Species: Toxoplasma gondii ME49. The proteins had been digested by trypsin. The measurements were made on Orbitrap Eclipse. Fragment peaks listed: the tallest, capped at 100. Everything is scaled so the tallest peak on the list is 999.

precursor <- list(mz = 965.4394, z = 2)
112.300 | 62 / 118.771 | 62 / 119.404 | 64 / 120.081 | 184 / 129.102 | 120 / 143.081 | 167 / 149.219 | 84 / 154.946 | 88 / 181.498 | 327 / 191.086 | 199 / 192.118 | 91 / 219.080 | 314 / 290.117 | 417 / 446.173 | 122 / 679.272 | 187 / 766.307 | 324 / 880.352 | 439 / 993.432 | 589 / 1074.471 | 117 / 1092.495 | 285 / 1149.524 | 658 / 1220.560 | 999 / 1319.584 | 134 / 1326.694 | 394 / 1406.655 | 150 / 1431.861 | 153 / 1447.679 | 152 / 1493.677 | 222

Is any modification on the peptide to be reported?
Yes, it is modified: carbamidomethylation on C14.

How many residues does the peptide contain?
18 residues long.

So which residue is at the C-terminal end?
Lysine [K].

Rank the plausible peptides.
SMAFSSVAGVINSC(cam)DQEK [99%]

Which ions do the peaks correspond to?
1220.56 = y(11); 1149.52 = y(10); 993.43 = y(8); 880.35 = y(7); 290.12 = b(3); 766.31 = y(6); 219.08 = b(2); 1092.50 = y(9); 191.09 = a(2); 679.27 = y(5); 120.08 = F immonium; 1406.66 = y(13); 129.10 = y(1)-18

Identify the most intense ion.
That peak, m/z 1220.560, is y(11): the last 11 residues (AGVINSCDQEK), charge 1+.

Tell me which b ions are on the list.
b2 and b3.